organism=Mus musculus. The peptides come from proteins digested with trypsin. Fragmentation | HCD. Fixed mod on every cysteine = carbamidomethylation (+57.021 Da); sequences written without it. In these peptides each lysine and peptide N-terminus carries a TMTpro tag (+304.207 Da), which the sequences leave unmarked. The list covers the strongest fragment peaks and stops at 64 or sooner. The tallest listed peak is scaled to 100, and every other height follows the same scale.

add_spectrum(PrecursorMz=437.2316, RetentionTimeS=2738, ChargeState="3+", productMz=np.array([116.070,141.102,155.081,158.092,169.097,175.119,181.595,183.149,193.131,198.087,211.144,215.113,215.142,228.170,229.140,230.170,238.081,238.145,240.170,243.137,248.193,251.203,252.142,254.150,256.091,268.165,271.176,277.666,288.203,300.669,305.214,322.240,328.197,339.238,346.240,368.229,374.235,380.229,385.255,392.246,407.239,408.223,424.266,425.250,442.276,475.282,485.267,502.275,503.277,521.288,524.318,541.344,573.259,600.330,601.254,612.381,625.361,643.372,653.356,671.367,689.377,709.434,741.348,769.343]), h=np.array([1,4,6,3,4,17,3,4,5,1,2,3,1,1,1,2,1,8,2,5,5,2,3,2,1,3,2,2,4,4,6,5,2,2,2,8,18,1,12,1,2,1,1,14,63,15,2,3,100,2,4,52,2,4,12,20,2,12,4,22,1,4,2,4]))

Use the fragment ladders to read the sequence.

Precursor (3+) at m/z 437.2316: neutral mass 1308.673 Da.

Here is the y series, read from the C-terminus and starting from water plus a proton (19.018):
y1 175.119: +156.101 = R
y2 288.203: +113.084 = L/I
y3 385.255: +97.052 = P
y4 442.276: +57.021 = G
y5 541.344: +99.068 = V
y6 612.381: +71.037 = A
y7 709.434: +97.053 = P
Delta (MH+ - last y): 600.25 = an open gap

From the N-terminus, the b series, with one proton (1.007) as its origin:
b? 601.254: +600.247 = an open gap
b? 769.343: +168.089 = a gap, perhaps A + P

What the steps support is [600.247 Da]PAVGPLR; they leave the rest open. L = Leu or Ile.

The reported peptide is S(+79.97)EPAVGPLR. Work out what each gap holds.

600.247: (+304.21)-S(+79.97)E, 600.248 by calculation
Peptide mass: 1308.676 Da (calculated).

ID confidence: 99%
Interpreted peaks: y1 175.119, y2 288.203, y3 385.255, y3++ 193.131, y4 442.276, y5 541.344, y5++ 271.176, y6 612.381, y7 709.434, b2 601.254, b4 769.343, y1-NH3 158.092, y3-NH3 368.229, y4-H2O 424.266, y4-NH3 425.250, y5-NH3 524.318, b2-H3PO4 503.277, b3-H3PO4 600.330, b4-H3PO4 671.367, a2 573.259, a4 741.348, PA-CO internal 141.102, GP internal 155.081, PA internal 169.097, PL-CO internal 183.149, PL internal 211.144, VGP internal 254.150, PAV internal 268.165, intact tag 305.214